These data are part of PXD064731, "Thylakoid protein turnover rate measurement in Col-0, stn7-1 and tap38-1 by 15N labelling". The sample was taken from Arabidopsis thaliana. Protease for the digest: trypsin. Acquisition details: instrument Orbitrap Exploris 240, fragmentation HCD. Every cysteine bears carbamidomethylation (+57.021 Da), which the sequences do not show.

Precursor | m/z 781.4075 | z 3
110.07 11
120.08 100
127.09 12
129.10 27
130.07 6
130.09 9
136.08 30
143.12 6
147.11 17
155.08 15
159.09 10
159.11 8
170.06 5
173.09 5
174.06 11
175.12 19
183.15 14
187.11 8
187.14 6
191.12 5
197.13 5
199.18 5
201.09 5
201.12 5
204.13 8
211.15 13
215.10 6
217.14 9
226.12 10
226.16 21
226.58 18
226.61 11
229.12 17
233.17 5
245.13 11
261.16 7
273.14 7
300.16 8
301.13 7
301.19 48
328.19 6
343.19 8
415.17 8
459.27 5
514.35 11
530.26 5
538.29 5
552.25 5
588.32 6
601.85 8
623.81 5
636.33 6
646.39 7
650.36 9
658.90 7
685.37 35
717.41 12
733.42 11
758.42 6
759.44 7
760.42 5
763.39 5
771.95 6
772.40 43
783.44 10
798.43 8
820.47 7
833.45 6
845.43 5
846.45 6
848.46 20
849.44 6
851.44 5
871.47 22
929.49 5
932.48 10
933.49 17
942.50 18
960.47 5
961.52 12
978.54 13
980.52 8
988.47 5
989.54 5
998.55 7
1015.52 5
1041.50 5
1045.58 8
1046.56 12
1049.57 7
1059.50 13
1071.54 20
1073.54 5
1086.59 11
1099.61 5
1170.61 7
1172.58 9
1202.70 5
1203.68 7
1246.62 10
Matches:
- VDLYEN(-17.03)GTIAIVEAVSPELGNR, 0.65
Neutral mass: 2341.201 Da
Annotation: 136.08 immonium Y | 175.12 y(1) | 187.11 a(2) | 215.10 b(2) | 300.16 internal-VEA | 328.19 b(3) | 343.19 y(6) 2+ | 459.27 y(4) | 588.32 y(5) | 685.37 y(6) | 772.40 y(7) | 871.47 y(8) | 942.50 y(9) | 960.47 a(9) | 988.47 b(9) | 1041.50 b(10)-H2O | 1059.50 b(10) | 1071.54 y(10) | 1170.61 y(11) | 1172.58 b(11)